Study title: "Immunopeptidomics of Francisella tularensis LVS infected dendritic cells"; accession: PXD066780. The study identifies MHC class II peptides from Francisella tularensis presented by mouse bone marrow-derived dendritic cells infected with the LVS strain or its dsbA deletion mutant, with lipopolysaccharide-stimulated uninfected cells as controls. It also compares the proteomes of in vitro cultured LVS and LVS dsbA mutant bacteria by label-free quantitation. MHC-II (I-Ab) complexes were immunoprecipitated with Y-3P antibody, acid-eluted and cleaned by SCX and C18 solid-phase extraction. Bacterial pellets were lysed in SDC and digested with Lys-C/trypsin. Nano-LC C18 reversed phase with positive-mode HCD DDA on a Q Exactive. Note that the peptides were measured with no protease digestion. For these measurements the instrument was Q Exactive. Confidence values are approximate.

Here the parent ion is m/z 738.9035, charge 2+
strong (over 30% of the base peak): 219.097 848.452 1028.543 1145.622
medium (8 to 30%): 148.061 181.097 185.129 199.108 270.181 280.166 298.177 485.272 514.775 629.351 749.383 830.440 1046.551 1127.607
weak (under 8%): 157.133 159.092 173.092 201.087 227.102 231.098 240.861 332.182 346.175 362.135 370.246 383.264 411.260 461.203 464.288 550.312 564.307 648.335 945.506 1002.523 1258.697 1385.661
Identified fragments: y(1) = 148.06, y(2) = 219.10, y(3) = 332.18, y(6) = 629.35, b(3) = 370.25, b(4) = 485.27, b(5) = 648.34, b(6) = 749.38, b(7) = 848.45, b(8) = 945.51, b(9) = 1046.55, b(10) = 1145.62, b(11) = 1258.70, y(2)-H2O = 201.09, b(7)-H2O = 830.44, b(9)-H2O = 1028.54, b(9)-H2O++ = 514.78, b(10)-H2O = 1127.61, b(10)-H2O++ = 564.31, internal-IA-CO = 157.13, internal-PT-H2O = 181.10, internal-IA = 185.13, internal-PT = 199.11, internal-TVP-H2O = 280.17, internal-TVP = 298.18, internal-PTVI = 411.26
Suggested sequence: KQIDYTVPTVIAE
Confidence: 99%
Lower-ranked matches: none
Modifications: none | Molecular formula: C67H109N15O22 | Calculated monoisotopic mass: 1475.7872 Da | Precursor mass error: +3.6 ppm | Intensity explained: 90% | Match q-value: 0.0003 | Species: Mus musculus